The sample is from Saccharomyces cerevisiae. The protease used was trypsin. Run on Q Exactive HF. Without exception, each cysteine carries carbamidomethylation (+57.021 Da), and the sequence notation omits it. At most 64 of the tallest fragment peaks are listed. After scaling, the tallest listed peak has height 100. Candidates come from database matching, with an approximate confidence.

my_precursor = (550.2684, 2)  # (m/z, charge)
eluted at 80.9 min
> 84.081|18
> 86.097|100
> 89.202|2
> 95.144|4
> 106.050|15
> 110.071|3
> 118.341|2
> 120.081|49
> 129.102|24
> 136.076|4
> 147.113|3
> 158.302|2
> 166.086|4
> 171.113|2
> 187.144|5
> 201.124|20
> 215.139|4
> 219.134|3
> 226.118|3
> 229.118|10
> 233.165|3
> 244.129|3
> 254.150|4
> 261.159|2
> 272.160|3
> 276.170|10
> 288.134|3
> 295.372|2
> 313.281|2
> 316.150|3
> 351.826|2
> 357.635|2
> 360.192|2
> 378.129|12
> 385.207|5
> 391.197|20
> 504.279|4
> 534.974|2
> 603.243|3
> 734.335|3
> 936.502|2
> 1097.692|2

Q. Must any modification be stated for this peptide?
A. No, none to report.

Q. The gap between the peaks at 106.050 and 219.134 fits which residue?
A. A difference of 113.084 is observed; it matches leucine or isoleucine (L/I), residue mass 113.084.

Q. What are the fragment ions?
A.
84.081	Imm-K-NH3
86.097	Imm-L/I
106.050	y1
120.081	Imm-F
201.124	y2-H2O
219.134	y2
229.118	internal DI
233.165	internal IF-CO
244.129	b4-NH3^2
261.159	internal IF
276.170	b2
316.150	y3-H2O
378.129	internal FDD
391.197	b3
504.279	b4

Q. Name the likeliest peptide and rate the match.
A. FKDIFDDLS
Assignment confidence: 95%

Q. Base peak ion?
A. The m/z 86.097 peak is Imm-L/I, meaning the immonium ion of leucine or isoleucine.